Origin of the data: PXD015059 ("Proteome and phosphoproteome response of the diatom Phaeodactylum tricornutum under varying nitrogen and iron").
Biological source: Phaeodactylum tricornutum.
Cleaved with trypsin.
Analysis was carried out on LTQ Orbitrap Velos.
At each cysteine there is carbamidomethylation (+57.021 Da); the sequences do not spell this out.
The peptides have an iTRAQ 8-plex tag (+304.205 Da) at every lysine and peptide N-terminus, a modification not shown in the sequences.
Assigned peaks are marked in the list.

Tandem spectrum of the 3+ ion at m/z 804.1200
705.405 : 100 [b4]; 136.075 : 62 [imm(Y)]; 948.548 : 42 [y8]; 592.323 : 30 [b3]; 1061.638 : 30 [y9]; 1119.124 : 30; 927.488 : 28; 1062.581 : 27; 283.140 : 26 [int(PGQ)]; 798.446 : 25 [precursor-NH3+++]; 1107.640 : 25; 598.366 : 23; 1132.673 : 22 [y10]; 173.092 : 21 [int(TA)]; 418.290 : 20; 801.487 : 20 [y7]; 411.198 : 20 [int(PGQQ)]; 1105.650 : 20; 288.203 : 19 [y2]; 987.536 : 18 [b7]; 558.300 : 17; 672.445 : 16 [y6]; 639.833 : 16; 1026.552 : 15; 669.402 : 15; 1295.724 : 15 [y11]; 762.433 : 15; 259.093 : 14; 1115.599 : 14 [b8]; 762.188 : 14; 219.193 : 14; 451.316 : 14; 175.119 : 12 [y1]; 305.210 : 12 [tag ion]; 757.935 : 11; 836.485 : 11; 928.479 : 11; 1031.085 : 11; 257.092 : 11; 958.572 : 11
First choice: DTALPGQQYALFEAVLTLR [almost certain, 99%]
PTMs: only the fixed ones | Molecular formula: C103[13C]7H176N27[15N]O32 | Theoretical neutral mass: 2409.3211 Da | Cleavages seen: 11 of 18 | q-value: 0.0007 | Organism: Phaeodactylum tricornutum | Order not fixed by the main ion series: D1-A3, P5-Q7, A14-T17